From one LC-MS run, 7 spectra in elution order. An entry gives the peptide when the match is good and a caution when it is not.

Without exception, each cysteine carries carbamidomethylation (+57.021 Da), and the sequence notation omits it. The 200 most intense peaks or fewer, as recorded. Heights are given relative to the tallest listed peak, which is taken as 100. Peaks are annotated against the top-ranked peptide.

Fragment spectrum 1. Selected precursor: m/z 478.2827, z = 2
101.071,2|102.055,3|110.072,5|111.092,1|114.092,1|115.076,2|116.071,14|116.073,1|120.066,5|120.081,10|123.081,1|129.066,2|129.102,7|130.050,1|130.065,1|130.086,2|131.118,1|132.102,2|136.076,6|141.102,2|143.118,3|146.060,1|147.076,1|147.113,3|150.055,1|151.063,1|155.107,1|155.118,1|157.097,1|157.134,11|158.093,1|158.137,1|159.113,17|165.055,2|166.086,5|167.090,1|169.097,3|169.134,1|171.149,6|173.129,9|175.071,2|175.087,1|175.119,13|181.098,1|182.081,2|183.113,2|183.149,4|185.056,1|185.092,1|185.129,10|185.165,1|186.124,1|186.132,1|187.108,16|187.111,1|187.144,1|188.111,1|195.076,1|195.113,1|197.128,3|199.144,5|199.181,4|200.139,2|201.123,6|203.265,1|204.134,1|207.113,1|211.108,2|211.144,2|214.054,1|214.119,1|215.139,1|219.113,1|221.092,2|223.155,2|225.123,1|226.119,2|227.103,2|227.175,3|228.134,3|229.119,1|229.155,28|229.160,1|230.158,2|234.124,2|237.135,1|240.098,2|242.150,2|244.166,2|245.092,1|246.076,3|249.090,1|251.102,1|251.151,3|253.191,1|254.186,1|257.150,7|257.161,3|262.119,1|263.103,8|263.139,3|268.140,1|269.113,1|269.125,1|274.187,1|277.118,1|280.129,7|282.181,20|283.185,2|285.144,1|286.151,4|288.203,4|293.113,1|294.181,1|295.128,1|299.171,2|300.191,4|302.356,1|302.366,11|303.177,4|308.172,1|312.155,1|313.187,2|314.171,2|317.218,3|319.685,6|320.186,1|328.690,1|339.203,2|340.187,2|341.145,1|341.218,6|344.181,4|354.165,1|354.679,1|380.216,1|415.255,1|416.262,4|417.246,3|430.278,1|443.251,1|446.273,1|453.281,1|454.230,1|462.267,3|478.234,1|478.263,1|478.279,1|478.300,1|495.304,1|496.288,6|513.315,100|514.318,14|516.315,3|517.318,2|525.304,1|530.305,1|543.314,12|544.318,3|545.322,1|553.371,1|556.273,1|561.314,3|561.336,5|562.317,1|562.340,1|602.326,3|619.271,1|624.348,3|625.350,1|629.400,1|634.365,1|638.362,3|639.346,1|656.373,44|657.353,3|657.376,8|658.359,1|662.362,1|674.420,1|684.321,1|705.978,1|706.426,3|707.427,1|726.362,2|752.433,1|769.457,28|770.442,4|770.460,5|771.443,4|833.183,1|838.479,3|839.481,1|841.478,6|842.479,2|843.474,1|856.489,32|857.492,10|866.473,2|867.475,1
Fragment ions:
m/z 101.071: immonium Q
m/z 158.093: y1-17
m/z 159.113: a2
m/z 169.097: b2-18
m/z 173.129: internal-SI-28
m/z 175.119: y1
m/z 183.113: internal-SI-18
m/z 183.149: internal-PI-28
m/z 187.108: b2
m/z 188.111: b2 isotope
m/z 201.123: internal-SI
m/z 211.144: internal-PI
m/z 229.155: internal-IE[+14.0157]-28
m/z 230.158: internal-IE[+14.0157]-28 isotope
m/z 242.150: internal-IQ
m/z 257.150: internal-IE[+14.0157]
m/z 257.161: y4(2+)
m/z 282.181: b3-18
m/z 283.185: b3-18 isotope
m/z 286.151: y2-17
m/z 300.191: b3
m/z 303.177: y2
m/z 319.685: y5-18(2+)
m/z 320.186: y5-18(2+) isotope
m/z 328.690: y5(2+)
m/z 339.203: internal-PIQ
m/z 344.181: internal-SIE[+14.0157]
m/z 415.255: a4
m/z 416.262: y3
m/z 443.251: b4
m/z 478.279: parent(2+)
m/z 495.304: y4-18
m/z 496.288: y4-17
m/z 513.315: y4
m/z 514.318: y4 isotope
m/z 638.362: y5-18
m/z 639.346: y5-17
m/z 656.373: y5
m/z 657.376: y5 isotope
m/z 752.433: y6-17
m/z 769.457: y6
m/z 770.460: y6 isotope
m/z 838.479: y7-18
m/z 839.481: y7-18 isotope
m/z 856.489: y7
m/z 857.492: y7 isotope
Top candidate: VSIE[+14.0157]PIQR [high]
Theoretical neutral mass: 954.5498 Da

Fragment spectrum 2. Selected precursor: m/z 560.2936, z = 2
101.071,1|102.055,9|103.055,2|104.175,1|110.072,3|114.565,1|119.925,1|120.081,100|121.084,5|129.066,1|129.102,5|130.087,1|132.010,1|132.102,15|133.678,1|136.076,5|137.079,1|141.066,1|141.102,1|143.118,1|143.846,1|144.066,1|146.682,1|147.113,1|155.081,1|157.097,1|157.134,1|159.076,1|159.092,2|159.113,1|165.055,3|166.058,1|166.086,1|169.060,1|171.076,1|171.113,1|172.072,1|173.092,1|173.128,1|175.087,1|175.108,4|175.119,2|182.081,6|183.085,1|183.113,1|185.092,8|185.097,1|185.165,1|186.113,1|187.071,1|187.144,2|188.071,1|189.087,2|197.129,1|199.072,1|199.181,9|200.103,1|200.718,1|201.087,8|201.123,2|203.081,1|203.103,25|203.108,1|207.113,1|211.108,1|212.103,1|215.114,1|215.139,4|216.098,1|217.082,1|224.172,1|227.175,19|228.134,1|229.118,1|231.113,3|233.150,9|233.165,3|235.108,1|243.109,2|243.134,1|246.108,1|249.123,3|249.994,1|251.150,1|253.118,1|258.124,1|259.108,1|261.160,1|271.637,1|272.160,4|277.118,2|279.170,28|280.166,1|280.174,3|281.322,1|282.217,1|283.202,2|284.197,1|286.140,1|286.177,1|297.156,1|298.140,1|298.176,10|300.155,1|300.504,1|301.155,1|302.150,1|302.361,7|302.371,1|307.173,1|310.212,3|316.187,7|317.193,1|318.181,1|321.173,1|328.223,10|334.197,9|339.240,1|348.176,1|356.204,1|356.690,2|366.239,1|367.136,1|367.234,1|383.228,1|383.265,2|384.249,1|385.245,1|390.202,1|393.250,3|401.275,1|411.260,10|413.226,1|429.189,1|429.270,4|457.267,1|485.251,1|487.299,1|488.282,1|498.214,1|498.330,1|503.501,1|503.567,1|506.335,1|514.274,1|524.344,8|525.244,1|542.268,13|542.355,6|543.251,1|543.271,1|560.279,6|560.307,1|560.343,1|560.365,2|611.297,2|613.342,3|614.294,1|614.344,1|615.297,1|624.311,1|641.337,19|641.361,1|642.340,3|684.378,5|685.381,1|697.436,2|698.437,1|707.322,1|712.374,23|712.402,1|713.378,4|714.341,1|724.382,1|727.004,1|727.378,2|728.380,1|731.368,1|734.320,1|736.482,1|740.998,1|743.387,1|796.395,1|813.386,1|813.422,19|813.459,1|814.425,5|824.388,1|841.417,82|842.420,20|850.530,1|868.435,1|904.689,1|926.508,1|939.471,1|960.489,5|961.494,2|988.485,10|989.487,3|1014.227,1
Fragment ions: none made
Top candidate: none found

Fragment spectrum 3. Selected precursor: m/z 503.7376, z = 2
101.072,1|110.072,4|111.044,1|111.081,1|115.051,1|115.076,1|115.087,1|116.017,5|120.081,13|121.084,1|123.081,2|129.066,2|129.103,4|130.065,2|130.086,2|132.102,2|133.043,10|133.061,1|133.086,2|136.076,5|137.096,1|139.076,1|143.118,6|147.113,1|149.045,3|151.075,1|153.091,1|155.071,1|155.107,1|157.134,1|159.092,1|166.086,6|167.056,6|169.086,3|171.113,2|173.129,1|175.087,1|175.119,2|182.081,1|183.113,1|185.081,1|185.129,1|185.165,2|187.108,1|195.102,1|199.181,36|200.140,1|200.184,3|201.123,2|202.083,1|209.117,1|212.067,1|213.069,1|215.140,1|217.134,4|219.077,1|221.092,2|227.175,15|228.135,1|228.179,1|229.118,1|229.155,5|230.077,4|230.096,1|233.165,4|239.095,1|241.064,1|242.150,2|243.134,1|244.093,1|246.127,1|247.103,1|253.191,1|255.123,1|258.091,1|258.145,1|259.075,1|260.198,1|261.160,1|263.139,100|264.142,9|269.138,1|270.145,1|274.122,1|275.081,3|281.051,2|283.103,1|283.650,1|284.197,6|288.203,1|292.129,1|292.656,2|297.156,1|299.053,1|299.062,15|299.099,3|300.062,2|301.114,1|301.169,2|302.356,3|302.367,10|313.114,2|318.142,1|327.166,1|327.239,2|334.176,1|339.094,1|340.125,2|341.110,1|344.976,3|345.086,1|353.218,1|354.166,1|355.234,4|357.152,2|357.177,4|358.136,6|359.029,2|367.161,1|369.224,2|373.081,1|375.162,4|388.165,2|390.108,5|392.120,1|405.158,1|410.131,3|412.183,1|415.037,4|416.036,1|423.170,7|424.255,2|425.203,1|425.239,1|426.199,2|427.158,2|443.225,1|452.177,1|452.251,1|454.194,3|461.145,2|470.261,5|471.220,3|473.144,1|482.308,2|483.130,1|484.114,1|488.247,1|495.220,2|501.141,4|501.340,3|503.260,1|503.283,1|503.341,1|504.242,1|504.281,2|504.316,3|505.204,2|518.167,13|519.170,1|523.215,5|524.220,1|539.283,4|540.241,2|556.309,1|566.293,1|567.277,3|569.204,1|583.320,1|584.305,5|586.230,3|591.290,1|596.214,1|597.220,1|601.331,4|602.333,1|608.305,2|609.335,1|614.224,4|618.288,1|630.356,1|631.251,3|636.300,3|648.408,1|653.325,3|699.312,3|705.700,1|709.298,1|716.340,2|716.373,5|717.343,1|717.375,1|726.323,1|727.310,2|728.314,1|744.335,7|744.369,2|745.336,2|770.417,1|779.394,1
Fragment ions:
m/z 101.072: internal-GA-28
m/z 120.081: immonium F
m/z 121.084: immonium F isotope
m/z 129.066: internal-GA
m/z 133.043: immonium C(cam)
m/z 143.118: internal-LG-28
m/z 166.086: y1
m/z 171.113: internal-LG
m/z 199.181: a2
m/z 200.184: a2 isotope
m/z 202.083: internal-DN-28
m/z 227.175: b2
m/z 228.179: b2 isotope
m/z 230.077: internal-DN
m/z 230.096: internal-CP-28
m/z 242.150: internal-LGA
m/z 244.093: internal-GAD
m/z 258.091: internal-CP
m/z 263.139: y2
m/z 264.142: y2 isotope
m/z 275.081: internal-NC
m/z 284.197: b3
m/z 301.114: internal-ADN
m/z 327.239: a4
m/z 355.234: b4
m/z 357.177: internal-LGAD
m/z 358.136: internal-GADN
m/z 390.108: internal-DNC
m/z 405.158: y3-18
m/z 423.170: y3
m/z 452.251: b5-18
m/z 461.145: internal-ADNC
m/z 470.261: b5
m/z 495.220: parent-17(2+)
m/z 556.309: a6
m/z 566.293: b6-18
m/z 567.277: b6-17
m/z 584.305: b6
m/z 716.340: a7
m/z 717.343: a7 isotope
m/z 726.323: b7-18
m/z 727.310: b7-17
m/z 728.314: b7-17 isotope
m/z 744.335: b7
m/z 745.336: b7 isotope
Top candidate: ILGADNCPF [very high]
Theoretical neutral mass: 1005.4590 Da

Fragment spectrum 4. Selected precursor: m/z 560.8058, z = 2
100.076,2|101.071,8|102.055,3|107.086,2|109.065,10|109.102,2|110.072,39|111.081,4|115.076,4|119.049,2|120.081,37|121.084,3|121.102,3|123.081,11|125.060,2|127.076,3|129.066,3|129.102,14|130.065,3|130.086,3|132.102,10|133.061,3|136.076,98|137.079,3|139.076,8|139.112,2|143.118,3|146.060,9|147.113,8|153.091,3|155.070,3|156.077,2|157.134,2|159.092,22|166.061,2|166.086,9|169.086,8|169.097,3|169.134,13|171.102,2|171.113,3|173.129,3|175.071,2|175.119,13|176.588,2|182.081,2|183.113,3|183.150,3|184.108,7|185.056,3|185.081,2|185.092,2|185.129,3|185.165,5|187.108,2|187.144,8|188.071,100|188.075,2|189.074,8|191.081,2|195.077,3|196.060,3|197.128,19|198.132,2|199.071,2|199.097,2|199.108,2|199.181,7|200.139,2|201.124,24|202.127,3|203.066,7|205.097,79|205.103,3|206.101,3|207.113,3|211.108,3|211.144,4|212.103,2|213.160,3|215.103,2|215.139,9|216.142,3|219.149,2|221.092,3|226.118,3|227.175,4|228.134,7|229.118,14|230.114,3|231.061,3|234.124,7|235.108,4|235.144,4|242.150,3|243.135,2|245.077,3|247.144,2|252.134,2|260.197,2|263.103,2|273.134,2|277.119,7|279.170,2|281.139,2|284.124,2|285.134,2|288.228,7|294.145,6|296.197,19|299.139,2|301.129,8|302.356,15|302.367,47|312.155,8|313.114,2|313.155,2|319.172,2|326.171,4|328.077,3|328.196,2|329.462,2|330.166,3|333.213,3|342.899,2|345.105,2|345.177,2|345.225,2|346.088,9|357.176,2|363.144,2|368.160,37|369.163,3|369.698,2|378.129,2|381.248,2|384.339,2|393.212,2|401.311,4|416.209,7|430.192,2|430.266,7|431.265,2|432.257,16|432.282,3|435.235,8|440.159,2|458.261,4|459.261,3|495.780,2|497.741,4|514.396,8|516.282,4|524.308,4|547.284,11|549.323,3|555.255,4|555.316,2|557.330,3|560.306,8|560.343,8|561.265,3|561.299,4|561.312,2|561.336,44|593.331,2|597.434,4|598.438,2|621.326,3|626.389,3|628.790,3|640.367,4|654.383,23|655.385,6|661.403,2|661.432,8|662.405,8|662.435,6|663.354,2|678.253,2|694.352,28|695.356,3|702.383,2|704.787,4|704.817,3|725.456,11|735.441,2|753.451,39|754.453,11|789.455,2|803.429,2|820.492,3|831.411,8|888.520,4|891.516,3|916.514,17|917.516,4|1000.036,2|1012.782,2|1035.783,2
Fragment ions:
m/z 136.076: immonium Y
m/z 137.079: immonium Y isotope
m/z 159.092: immonium W
m/z 205.097: y1
m/z 206.101: y1 isotope
m/z 296.197: internal-PVV
m/z 312.155: internal-TDL-18
m/z 313.155: internal-TDL-18 isotope
m/z 326.171: internal-DLP
m/z 330.166: internal-TDL
m/z 345.177: b3
m/z 368.160: y2
m/z 369.163: y2 isotope
m/z 430.266: a4
m/z 431.265: a4 isotope
m/z 458.261: b4
m/z 459.261: internal-PVVY
m/z 555.316: b5
m/z 626.389: a6
m/z 654.383: b6
m/z 655.385: b6 isotope
m/z 663.354: y5
m/z 725.456: a7
m/z 735.441: b7-18
m/z 753.451: b7
m/z 754.453: b7 isotope
m/z 888.520: a8
m/z 916.514: b8
m/z 917.516: b8 isotope
Top candidate: KTDLPVVYW [high]
Theoretical neutral mass: 1119.5964 Da

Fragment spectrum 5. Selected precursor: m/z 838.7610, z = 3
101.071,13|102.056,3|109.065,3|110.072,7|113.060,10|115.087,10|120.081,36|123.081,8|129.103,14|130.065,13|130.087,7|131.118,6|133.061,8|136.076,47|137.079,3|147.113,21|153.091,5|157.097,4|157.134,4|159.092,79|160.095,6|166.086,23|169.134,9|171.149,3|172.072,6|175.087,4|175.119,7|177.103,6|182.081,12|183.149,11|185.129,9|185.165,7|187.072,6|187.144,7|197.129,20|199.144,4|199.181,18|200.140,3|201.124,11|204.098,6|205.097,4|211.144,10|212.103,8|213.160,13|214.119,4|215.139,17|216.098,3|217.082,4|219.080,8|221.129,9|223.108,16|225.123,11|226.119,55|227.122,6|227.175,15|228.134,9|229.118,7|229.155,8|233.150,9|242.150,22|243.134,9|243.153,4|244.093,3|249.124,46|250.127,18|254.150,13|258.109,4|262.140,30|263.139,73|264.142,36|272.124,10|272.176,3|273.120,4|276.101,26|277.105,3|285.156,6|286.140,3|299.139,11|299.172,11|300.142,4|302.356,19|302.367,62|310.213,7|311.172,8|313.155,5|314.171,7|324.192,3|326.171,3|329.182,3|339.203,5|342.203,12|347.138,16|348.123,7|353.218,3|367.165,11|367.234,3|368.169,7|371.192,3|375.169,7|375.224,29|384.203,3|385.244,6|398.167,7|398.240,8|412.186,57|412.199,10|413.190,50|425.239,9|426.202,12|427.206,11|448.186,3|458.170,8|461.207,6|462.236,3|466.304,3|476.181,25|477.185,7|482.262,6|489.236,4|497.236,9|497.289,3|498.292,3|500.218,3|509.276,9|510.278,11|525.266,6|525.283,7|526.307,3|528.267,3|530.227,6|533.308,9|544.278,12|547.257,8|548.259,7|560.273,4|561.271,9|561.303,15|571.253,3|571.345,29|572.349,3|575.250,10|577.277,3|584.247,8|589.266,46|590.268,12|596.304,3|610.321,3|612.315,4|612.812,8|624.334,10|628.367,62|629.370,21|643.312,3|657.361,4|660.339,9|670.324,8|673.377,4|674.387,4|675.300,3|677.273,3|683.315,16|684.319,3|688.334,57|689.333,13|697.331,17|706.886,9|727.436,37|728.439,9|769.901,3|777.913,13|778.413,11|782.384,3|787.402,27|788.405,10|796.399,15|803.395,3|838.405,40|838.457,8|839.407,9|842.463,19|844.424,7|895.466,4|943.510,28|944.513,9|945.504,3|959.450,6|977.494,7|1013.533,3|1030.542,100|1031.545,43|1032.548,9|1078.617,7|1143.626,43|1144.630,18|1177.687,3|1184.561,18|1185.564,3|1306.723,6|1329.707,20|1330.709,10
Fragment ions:
m/z 101.071: a2
m/z 102.056: immonium E
m/z 129.103: y1-18
m/z 130.087: y1-17
m/z 147.113: y1
m/z 157.097: internal-VG
m/z 159.092: immonium W
m/z 160.095: immonium W isotope
m/z 169.134: internal-PV-28
m/z 171.149: internal-VV-28
m/z 185.165: internal-LV-28
m/z 197.129: internal-PV
m/z 199.144: internal-VV
m/z 201.124: internal-LS
m/z 212.103: b3-64
m/z 213.160: internal-LV
m/z 215.139: internal-EL-28
m/z 217.082: internal-TD
m/z 219.080: internal-AM[+15.9949]
m/z 225.123: internal-EL-18
m/z 226.119: internal-PQ
m/z 227.122: internal-PQ isotope
m/z 229.118: internal-ID
m/z 243.134: internal-EL
m/z 254.150: internal-VGP
m/z 262.140: y2
m/z 272.124: internal-VGD
m/z 276.101: b3
m/z 277.105: b3 isotope
m/z 310.213: internal-PVI
m/z 314.171: internal-AEL
m/z 324.192: internal-ELV-18
m/z 342.203: internal-ELV
m/z 347.138: b4
m/z 348.123: internal-M[+15.9949]AE
m/z 353.218: internal-VGPV
m/z 367.234: internal-GPVI
m/z 371.192: internal-VVGD
m/z 375.224: y3
m/z 398.167: internal-GDPQ
m/z 412.186: b5-64
m/z 412.199: internal-PQW
m/z 425.239: internal-PVID
m/z 448.186: a5
m/z 458.170: b5-18
m/z 461.207: internal-M[+15.9949]AEL
m/z 476.181: b5
m/z 477.185: b5 isotope
m/z 525.266: b6-64
m/z 525.283: internal-PQWL
m/z 561.271: a6
m/z 571.253: b6-18
m/z 571.345: y5
m/z 572.349: y5 isotope
m/z 589.266: b6
m/z 590.268: b6 isotope
m/z 612.315: internal-PQWLS
m/z 624.334: b7-64
m/z 628.367: y6
m/z 629.370: y6 isotope
m/z 660.339: a7
m/z 670.324: b7-18
m/z 688.334: b7
m/z 689.333: b7 isotope
m/z 727.436: y7
m/z 728.439: y7 isotope
m/z 777.913: y14(2+)
m/z 778.413: y14(2+) isotope
m/z 787.402: b8
m/z 788.405: b8 isotope
m/z 842.463: y8
m/z 844.424: b9
m/z 943.510: y9
m/z 944.513: y9 isotope
m/z 959.450: b10
m/z 1030.542: y10
m/z 1031.545: y10 isotope
m/z 1032.548: y10 2nd isotope
m/z 1143.626: y11
m/z 1144.630: y11 isotope
m/z 1184.561: b12
m/z 1185.564: b12 isotope
m/z 1329.707: y12
m/z 1330.709: y12 isotope
Top candidate: GAM[+15.9949]AELVVGDPQWLSTDVGPVIDK with an M+1 precursor [very high]
Theoretical neutral mass: 2512.2519 Da

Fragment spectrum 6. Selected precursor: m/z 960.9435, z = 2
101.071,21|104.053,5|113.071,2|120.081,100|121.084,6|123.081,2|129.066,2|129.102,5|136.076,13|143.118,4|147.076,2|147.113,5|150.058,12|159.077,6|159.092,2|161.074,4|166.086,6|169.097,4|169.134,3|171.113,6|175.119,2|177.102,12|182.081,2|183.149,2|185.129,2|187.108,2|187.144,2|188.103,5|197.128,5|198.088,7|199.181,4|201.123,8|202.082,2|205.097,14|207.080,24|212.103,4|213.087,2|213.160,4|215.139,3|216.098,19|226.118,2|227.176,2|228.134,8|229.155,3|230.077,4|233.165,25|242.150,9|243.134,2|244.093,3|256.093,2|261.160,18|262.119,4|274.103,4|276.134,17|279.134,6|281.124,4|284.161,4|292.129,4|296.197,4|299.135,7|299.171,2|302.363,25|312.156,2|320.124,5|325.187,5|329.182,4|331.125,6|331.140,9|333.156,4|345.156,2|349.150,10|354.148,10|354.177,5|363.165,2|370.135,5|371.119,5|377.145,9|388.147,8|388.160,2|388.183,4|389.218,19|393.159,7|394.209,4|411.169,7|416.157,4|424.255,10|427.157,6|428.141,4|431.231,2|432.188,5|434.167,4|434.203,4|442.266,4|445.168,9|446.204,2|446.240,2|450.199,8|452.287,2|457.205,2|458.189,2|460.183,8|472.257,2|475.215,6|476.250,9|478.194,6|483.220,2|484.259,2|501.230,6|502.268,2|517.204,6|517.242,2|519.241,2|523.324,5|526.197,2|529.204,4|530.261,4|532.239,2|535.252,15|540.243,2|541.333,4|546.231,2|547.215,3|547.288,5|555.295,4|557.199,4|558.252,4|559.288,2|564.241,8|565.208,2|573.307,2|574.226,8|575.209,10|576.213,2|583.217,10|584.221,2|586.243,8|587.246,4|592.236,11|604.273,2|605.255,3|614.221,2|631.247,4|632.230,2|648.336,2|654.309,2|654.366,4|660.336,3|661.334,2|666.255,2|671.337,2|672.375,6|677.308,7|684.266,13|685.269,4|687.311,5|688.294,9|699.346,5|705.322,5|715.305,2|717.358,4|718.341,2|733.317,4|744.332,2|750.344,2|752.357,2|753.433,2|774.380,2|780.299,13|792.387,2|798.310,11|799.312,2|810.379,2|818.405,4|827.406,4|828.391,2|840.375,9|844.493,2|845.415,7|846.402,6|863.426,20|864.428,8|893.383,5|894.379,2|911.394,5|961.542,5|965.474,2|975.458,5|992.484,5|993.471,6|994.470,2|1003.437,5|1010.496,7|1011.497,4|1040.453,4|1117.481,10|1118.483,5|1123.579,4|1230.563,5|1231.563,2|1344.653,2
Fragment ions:
m/z 101.071: immonium Q
m/z 104.053: immonium M
m/z 120.081: immonium F
m/z 121.084: immonium F isotope
m/z 150.058: y1
m/z 207.080: y2
m/z 230.077: internal-GDG
m/z 233.165: a2
m/z 256.093: internal-TGD-18
m/z 261.160: b2
m/z 262.119: internal-GFG
m/z 274.103: internal-TGD
m/z 320.124: internal-DGF
m/z 329.182: internal-INT
m/z 331.125: internal-TGDG
m/z 333.156: internal-NAF
m/z 345.156: internal-FQS-18
m/z 354.148: y3
m/z 363.165: internal-FQS
m/z 377.145: internal-GDGF
m/z 388.147: internal-NTGD
m/z 388.183: internal-TTNA
m/z 389.218: b3
m/z 393.159: y4-18
m/z 411.169: y4
m/z 434.203: internal-TNAF
m/z 446.240: internal-NAFI
m/z 476.250: b4
m/z 526.197: y5
m/z 559.288: b5-18
m/z 565.208: y6-18
m/z 583.217: y6
m/z 584.221: y6 isotope
m/z 660.336: b6-18
m/z 661.334: b6-18 isotope
m/z 666.255: y7-18
m/z 684.266: y7
m/z 685.269: y7 isotope
m/z 774.380: b7-18
m/z 780.299: y8-18
m/z 792.387: b7
m/z 798.310: y8
m/z 799.312: y8 isotope
m/z 845.415: b8-18
m/z 846.402: b8-17
m/z 863.426: b8
m/z 864.428: b8 isotope
m/z 893.383: y9-18
m/z 894.379: y9-18 isotope
m/z 911.394: y9
m/z 992.484: b9-18
m/z 993.471: b9-17
m/z 994.470: b9-17 isotope
m/z 1010.496: b9
m/z 1011.497: b9 isotope
m/z 1040.453: y10-18
m/z 1123.579: b10
Top candidate: IFQSTTNAFINTGDGFGM [very high]
Theoretical neutral mass: 1919.8724 Da

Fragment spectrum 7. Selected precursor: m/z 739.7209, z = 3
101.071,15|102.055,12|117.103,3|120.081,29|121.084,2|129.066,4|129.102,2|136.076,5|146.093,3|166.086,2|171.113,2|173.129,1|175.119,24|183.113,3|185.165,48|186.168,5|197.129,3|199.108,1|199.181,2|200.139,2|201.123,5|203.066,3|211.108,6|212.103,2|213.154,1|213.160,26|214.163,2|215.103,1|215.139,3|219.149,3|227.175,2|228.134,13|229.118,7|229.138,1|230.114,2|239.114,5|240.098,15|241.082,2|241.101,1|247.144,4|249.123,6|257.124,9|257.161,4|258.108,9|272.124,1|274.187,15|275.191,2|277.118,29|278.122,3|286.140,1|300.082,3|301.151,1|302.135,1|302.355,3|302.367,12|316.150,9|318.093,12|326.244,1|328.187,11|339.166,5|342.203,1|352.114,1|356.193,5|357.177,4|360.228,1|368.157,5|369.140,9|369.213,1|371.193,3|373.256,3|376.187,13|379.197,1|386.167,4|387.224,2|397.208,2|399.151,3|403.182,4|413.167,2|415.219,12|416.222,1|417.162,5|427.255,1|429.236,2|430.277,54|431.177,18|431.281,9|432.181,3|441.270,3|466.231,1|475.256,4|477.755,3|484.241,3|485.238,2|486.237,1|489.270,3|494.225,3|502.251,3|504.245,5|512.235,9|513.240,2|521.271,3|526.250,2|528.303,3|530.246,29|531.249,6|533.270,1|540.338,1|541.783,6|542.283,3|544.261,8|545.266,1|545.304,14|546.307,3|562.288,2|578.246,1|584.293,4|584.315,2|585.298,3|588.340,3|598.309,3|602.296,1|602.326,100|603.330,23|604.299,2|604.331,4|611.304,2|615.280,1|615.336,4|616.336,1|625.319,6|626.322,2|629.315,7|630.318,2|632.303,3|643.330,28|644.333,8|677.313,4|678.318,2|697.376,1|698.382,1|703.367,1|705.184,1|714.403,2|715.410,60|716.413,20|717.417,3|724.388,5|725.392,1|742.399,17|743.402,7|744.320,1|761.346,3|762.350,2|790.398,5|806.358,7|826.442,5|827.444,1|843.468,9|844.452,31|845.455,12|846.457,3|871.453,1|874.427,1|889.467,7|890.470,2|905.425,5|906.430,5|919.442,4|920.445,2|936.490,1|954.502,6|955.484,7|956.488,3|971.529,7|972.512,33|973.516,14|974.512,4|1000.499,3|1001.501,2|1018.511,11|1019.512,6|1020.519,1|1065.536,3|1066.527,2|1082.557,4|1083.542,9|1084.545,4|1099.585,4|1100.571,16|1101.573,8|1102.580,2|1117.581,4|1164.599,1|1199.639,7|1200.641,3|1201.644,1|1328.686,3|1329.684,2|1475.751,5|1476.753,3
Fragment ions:
m/z 101.071: immonium Q
m/z 102.055: immonium E
m/z 120.081: immonium F
m/z 121.084: immonium F isotope
m/z 171.113: internal-LG
m/z 175.119: y1
m/z 185.165: a2
m/z 186.168: a2 isotope
m/z 200.139: internal-VQ-28
m/z 201.123: internal-DL-28
m/z 203.066: internal-DS
m/z 213.160: b2
m/z 214.163: b2 isotope
m/z 215.103: internal-VD
m/z 219.149: internal-VF-28
m/z 228.134: internal-VQ
m/z 229.118: internal-DL
m/z 229.138: internal-VQ isotope
m/z 230.114: internal-QQ[+0.9840]-28
m/z 247.144: internal-VF
m/z 249.123: internal-FE-28
m/z 257.124: internal-QQ
m/z 257.161: y2-17
m/z 258.108: internal-QQ[+0.9840]
m/z 272.124: internal-DGV
m/z 274.187: y2
m/z 275.191: y2 isotope
m/z 277.118: internal-FE
m/z 278.122: internal-FE isotope
m/z 286.140: internal-LGD
m/z 300.082: internal-DSD-18
m/z 302.135: internal-VDS
m/z 316.150: internal-SDL
m/z 318.093: internal-DSD
m/z 328.187: b3
m/z 339.166: internal-EVQ-18
m/z 356.193: internal-VQQ
m/z 357.177: internal-EVQ
m/z 360.228: internal-LVF
m/z 371.193: internal-QQ[+0.9840]L
m/z 373.256: y3
m/z 376.187: internal-VFE
m/z 386.167: internal-QQQ[+0.9840]
m/z 387.224: a4
m/z 397.208: b4-18
m/z 415.219: b4
m/z 416.222: b4 isotope
m/z 417.162: internal-VDSD
m/z 430.277: y4
m/z 431.177: internal-DSDL
m/z 431.281: y4 isotope
m/z 432.181: internal-DSDL isotope
m/z 475.256: internal-DLVF
m/z 477.755: y9-18(2+)
m/z 485.238: internal-EVQQ
m/z 486.237: internal-EVQQ isotope
m/z 489.270: internal-LVFE
m/z 502.251: a5
m/z 504.245: internal-FEVQ
m/z 512.235: b5-18
m/z 513.240: b5-18 isotope
m/z 530.246: b5
m/z 531.249: b5 isotope
m/z 541.783: y10-18(2+)
m/z 542.283: y10-18(2+) isotope
m/z 545.304: y5
m/z 546.307: y5 isotope
m/z 584.315: y6-18
m/z 602.326: y6
m/z 603.330: y6 isotope
m/z 604.331: y6 2nd isotope
m/z 615.336: a6
m/z 616.336: a6 isotope
m/z 625.319: b6-18
m/z 626.322: b6-18 isotope
m/z 643.330: b6
m/z 644.333: b6 isotope
m/z 714.403: a7
m/z 715.410: y7
m/z 716.413: y7 isotope
m/z 717.417: y7 2nd isotope
m/z 724.388: b7-18
m/z 725.392: b7-18 isotope
m/z 742.399: b7
m/z 743.402: b7 isotope
m/z 826.442: y8-18
m/z 827.444: y8-18 isotope
m/z 844.452: y8
m/z 845.455: y8 isotope
m/z 846.457: y8 2nd isotope
m/z 871.453: b8-18
m/z 889.467: b8
m/z 890.470: b8 isotope
m/z 954.502: y9-18
m/z 955.484: y9-17
m/z 956.488: y9-17 isotope
m/z 972.512: y9
m/z 973.516: y9 isotope
m/z 974.512: y9 2nd isotope
m/z 1000.499: b9-18
m/z 1001.501: b9-18 isotope
m/z 1018.511: b9
m/z 1019.512: b9 isotope
m/z 1020.519: b9 2nd isotope
m/z 1082.557: y10-18
m/z 1083.542: y10-17
m/z 1084.545: y10-17 isotope
m/z 1100.571: y10
m/z 1101.573: y10 isotope
m/z 1102.580: y10 2nd isotope
m/z 1117.581: b10
m/z 1199.639: y11
m/z 1200.641: y11 isotope
m/z 1201.644: y11 2nd isotope
m/z 1328.686: y12
m/z 1329.684: y12 isotope
m/z 1475.751: y13
m/z 1476.753: y13 isotope
Top candidate: LVDSDLVFEVQQQ[+0.9840]LGDGVVR [moderate]; LVDSDLVFEVQQ[+0.9840]QLGDGVVR [very low]
These differ only in where the modification sits.

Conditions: The sample is from Legionella pneumophila. The enzyme used for digestion was trypsin. MS instrument: Q Exactive | fragmentation: HCD.